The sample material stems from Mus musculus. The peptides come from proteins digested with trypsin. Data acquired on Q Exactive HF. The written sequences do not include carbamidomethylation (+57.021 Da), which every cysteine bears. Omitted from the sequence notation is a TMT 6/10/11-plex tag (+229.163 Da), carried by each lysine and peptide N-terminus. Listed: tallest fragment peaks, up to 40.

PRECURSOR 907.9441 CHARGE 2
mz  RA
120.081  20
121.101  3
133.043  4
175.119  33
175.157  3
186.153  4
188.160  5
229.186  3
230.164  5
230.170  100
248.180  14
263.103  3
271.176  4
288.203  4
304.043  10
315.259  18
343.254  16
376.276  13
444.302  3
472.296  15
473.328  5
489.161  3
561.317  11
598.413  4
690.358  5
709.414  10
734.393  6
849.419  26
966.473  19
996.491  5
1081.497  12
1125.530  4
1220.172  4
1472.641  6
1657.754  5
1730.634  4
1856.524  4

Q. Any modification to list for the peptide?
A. None to report.

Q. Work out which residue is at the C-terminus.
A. R (arginine).

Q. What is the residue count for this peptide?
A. Number of residues: 12.

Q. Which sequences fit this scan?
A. IEFDDFEECLLR, firm, 99%

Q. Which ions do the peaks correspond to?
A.
m/z 175.119: y1
m/z 288.203: y2
m/z 561.317: y4
m/z 690.358: y5
m/z 966.473: y7
m/z 1081.497: y8
m/z 1472.641: y11
m/z 343.254: b1
m/z 472.296: b2
m/z 734.393: b4
m/z 849.419: b5
m/z 996.491: b6
m/z 1125.530: b7
m/z 271.176: y2-NH3
m/z 315.259: a1
m/z 444.302: a2
m/z 263.103: internal-FD
m/z 120.081: immonium F
m/z 133.043: immonium C(cam)
m/z 230.170: cleaved tag

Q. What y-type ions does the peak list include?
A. y1, y2, y4, y5, y7, y8 and y11.

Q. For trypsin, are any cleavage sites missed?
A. Zero.

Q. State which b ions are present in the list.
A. b1, b2, b4, b5, b6 and b7.

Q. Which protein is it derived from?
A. NADH dehydrogenase [ubiquinone] iron-sulfur protein 5 (Ndufs5, Q99LY9), residues 58 to 69.